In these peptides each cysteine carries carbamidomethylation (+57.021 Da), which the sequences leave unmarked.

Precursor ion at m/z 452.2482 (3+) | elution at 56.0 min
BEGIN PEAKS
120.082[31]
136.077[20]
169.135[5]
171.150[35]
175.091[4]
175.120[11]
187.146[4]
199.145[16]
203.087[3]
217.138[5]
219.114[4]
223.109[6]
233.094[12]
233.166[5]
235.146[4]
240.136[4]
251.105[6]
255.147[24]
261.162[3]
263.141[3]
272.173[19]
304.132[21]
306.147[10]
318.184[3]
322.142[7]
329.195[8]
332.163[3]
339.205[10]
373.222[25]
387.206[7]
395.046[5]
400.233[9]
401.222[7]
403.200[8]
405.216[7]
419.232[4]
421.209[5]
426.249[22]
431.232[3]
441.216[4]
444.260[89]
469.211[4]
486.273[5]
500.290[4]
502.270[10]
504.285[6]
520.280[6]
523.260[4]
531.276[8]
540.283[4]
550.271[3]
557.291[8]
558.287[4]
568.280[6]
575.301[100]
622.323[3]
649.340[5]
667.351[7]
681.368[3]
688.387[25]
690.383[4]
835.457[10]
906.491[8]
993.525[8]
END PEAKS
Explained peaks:
175.120  y1
272.173  y2
373.222  y3
444.260  y4
575.301  y5
688.387  y6
835.457  y7
906.491  y8
993.525  y9
199.145  b2
520.280  b5
667.351  b6
255.147  y2-NH3
426.249  y4-H2O
557.291  y5-H2O
431.232  b4-H2O
502.270  b5-H2O
649.340  b6-H2O
171.150  a2
175.091  internal MA-CO
203.087  internal MA
219.114  internal AF
223.109  internal YS-CO
233.094  internal YS-H2O
233.166  internal FL-CO
235.146  internal VY-CO
251.105  internal YS
261.162  internal FL
263.141  internal VY
304.132  internal YSA-H2O
306.147  internal SAF
322.142  internal YSA
419.232  internal SAFL
421.209  internal VYSA
469.211  internal YSAF
120.082  imm F
136.077  imm Y
Possible peptides:
#1 VVYSAFLMATPR, probability 99%
Formula: C63H99N15O16S | Precursor mass error: +8.3 ppm | Cleavages seen: 10 of 11 | From protein: 116 kDa U5 small nuclear ribonucleoprotein component (EFTUD2, Q15029) | Measured neutral mass: 1353.723 Da

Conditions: The sample was prepared from Homo sapiens. Enzymatic digestion was performed using trypsin. Acquired with HCD fragmentation.